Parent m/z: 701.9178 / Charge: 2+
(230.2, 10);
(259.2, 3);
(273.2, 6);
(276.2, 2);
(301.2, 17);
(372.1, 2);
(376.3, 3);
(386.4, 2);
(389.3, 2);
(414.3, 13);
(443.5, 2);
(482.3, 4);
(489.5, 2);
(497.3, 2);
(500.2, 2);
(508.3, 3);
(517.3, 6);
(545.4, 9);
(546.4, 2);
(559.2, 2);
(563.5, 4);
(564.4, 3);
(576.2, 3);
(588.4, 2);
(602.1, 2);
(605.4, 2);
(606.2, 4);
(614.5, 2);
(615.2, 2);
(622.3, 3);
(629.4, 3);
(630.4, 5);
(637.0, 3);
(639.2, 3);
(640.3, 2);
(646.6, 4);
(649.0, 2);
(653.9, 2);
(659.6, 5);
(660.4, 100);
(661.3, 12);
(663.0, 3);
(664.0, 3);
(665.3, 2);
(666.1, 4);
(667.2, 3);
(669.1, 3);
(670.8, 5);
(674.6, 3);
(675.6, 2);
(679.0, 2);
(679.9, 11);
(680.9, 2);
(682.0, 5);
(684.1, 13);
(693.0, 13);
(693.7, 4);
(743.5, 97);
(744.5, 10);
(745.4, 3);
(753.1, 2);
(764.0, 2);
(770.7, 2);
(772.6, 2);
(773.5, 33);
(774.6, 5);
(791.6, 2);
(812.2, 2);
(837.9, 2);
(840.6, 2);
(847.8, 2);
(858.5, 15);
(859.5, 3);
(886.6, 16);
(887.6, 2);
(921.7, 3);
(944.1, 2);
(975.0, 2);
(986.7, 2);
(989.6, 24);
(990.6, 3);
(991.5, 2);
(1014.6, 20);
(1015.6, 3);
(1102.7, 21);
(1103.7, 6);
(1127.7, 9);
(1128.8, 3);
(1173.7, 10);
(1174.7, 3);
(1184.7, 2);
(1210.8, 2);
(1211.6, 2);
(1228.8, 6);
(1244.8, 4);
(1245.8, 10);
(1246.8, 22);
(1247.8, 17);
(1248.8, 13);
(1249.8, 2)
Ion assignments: 660.4: b4; 743.5: y6; 773.5: b5; 989.6: y8; 1102.7: y9; 1014.6: b7; 301.2: b1; 886.6: b6; 858.5: y7; 414.3: b2; 693.0: p-H2O^2; 661.3: b4 13C; 744.5: y6 13C; 545.4: b3; 1127.7: b8; 1103.7: y9 13C; 1228.8: b9; 273.2: a1; 774.6: b5 13C; 630.4: y5; 1128.8: b8 13C; 859.5: y7 13C; 990.6: y8 13C; 1015.6: b7 13C; 259.2: y2-NH3; 887.6: b6 13C; 1210.8: b9-H2O; 546.4: b3 13C; 386.4: a2; 1211.6: b9-H2O 13C; 389.3: y3; 276.2: y2
Candidates:
1. [TMT6plex]-ALMDLLQLTR: 0.99
Modifications: a TMT 6/10/11-plex tag on the N-terminus
Chemical formula: C59[13C]4H112N15[15N]O17S
Precursor mass error: -0.4 ppm
Bond coverage: 9 of 9
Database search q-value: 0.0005
From protein: Kinesin-like protein KIF22 (KIF22, Q14807)
Residues the ladder does not order: none

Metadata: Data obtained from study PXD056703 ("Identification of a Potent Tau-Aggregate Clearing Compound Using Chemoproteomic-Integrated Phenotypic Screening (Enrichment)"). The specimen is from Homo sapiens. Recorded for this sample: strain: SH-SY5Y; material: cell lysate; extract: streptavidin enrichment of probe-labelled proteins. Protein cleavage by trypsin. The spectra come from Orbitrap Fusion Lumos, and fragmentation was by CID. Low-resolution MS/MS; allow 0.5 m/z on fragment masses.